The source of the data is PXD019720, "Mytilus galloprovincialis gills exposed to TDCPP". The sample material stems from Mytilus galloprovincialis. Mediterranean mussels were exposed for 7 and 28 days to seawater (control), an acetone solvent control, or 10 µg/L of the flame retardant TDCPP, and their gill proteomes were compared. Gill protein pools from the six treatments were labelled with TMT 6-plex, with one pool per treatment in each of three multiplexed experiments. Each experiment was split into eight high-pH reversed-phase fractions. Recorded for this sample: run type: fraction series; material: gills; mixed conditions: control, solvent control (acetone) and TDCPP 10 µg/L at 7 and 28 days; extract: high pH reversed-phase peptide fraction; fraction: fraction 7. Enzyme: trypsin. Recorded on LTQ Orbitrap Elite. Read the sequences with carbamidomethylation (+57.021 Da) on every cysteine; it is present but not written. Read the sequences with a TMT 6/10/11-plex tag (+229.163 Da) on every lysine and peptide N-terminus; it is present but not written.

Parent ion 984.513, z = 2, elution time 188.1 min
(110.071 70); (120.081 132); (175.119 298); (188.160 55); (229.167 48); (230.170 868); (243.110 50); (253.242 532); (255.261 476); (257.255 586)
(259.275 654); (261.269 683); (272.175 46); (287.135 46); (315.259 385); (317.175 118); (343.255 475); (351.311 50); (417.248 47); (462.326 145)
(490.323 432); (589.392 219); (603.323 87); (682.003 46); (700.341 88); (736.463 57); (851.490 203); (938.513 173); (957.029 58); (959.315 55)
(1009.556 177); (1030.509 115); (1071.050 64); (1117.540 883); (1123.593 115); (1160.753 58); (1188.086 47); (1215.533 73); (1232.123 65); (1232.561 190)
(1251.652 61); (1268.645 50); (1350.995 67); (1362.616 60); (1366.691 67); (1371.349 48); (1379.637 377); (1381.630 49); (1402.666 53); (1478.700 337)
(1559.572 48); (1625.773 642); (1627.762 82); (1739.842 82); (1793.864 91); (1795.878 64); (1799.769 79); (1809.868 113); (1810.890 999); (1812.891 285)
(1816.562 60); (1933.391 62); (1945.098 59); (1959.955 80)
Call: LFVFDSANQNWIER
Confidence in the match: 99%
Chemical formula: C88[13C]4H135N22[15N]O25
Theoretical neutral mass: 1967.0104 Da
Matched intensity: 52%
Bond coverage: 12 of 13
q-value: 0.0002
Stretches of unproven order: I12-E13
Fragment matches: [(1117.540, "y9"), (230.170, "intact tag"), (1625.773, "y13"), (343.255, "b1"), (490.323, "b2"), (315.259, "a1"), (1379.637, "y11"), (1478.700, "y12"), (175.119, "y1"), (589.392, "b3"), (851.490, "b5"), (1232.561, "y10"), (1009.556, "b7"), (938.513, "b6"), (462.326, "a2"), (120.081, "immonium F"), (1030.509, "y8"), (1123.593, "b8"), (700.341, "y5-NH3"), (603.323, "y4"), (1215.533, "y10-NH3"), (1251.652, "b9"), (1362.616, "y11-NH3"), (736.463, "b4"), (243.110, "int NQ"), (417.248, "y3"), (287.135, "y2-NH3")]